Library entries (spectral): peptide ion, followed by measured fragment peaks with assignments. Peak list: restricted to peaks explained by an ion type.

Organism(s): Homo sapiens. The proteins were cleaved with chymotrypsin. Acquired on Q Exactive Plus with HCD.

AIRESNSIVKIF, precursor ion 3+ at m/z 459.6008
```
- 102.055 [10.9] = imm E
- 120.081 [100.0] = imm F
- 157.133 [47.4] = a2
- 166.086 [51.4] = y1
- 185.129 [15.3] = b2
- 253.670 [8.9] = y4++
- 279.170 [36.2] = y2
- 300.191 [9.9] = SIV internal
- 341.257 [62.2] = IVK internal
- 370.688 [21.0] = b7-H2O++
- 371.178 [10.3] = b7-NH3++
- 379.693 [10.4] = b7++
- 402.240 [11.2] = y7-NH3++
- 407.264 [56.3] = y3
- 454.336 [17.9] = IVKI internal
- 506.334 [70.5] = y4
- 529.307 [9.3] = a5
- 539.289 [9.5] = b5-H2O
- 557.303 [20.3] = b5
- 606.352 [8.9] = b11++
- 619.416 [9.6] = y5
- 643.349 [8.8] = a6
- 671.346 [73.7] = b6
- 730.382 [33.7] = a7
- 740.369 [55.8] = b7-H2O
- 758.377 [91.4] = b7
```
Match confidence: high, 99%

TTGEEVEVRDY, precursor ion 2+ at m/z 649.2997
```
- 102.055 [12.8] = imm E
- 136.076 [8.8] = imm Y
- 159.076 [22.4] = TG internal
- 175.108 [59.8] = a2
- 182.081 [13.9] = y1
- 185.092 [18.8] = b2-H2O
- 187.071 [14.9] = GE internal
- 203.102 [41.8] = b2
- 242.113 [21.3] = b3-H2O
- 260.125 [6.5] = b3
- 288.119 [6.5] = TGE internal
- 316.114 [11.5] = GEE internal
- 389.167 [7.2] = b4
- 453.208 [17.0] = y3
- 552.277 [32.5] = y4
- 681.320 [41.9] = y5
- 780.388 [42.0] = y6
- 909.430 [47.0] = y7
- 1038.473 [14.5] = y8
- 1095.494 [100.0] = y9
```
Match confidence: high, 99%

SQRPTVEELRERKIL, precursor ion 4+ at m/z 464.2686
```
- 407.768 [9.6] = y6++
- 460.014 [12.9] = precursor-NH3++++
- 528.829 [24.2] = y8++
- 546.992 [80.6] = y13+++
- 570.300 [21.7] = b5
- 584.343 [45.9] = y9-H2O++
- 589.675 [51.8] = y14+++
- 593.351 [100.0] = y9++
- 642.884 [48.3] = y10++
- 693.414 [14.5] = y11++
- 741.927 [11.8] = y12++
```
Match confidence: high, 99%

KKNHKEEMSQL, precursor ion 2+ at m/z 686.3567
```
- 101.072 [8.0] = imm Q
- 110.072 [35.0] = imm H
- 216.099 [24.0] = SQ internal
- 242.151 [22.6] = y2-H2O
- 243.133 [19.7] = y2-NH3
- 257.198 [13.9] = b2
- 260.161 [10.3] = y2
- 330.167 [13.9] = y3-NH3
- 347.193 [12.1] = y3
- 508.299 [14.9] = b4
- 513.263 [19.6] = b8++
- 547.768 [6.7] = b9-H2O++
- 548.269 [8.3] = b9-NH3++
- 556.779 [24.1] = b9++
- 558.259 [6.9] = y9++
- 611.806 [23.3] = b10-H2O++
- 612.299 [32.3] = b10-NH3++
- 620.810 [100.0] = b10++
- 636.392 [14.9] = b5
- 677.346 [21.2] = precursor-H2O++
- 677.847 [82.6] = precursor-NH3++
- 747.423 [6.5] = b6-H2O
- 864.406 [7.5] = y7
- 894.478 [14.0] = b7
- 1001.474 [9.2] = y8
- 1025.518 [32.3] = b8
- 1098.489 [6.2] = y9-NH3
- 1112.555 [20.0] = b9
- 1115.505 [14.4] = y9
```
Match confidence: high, 99%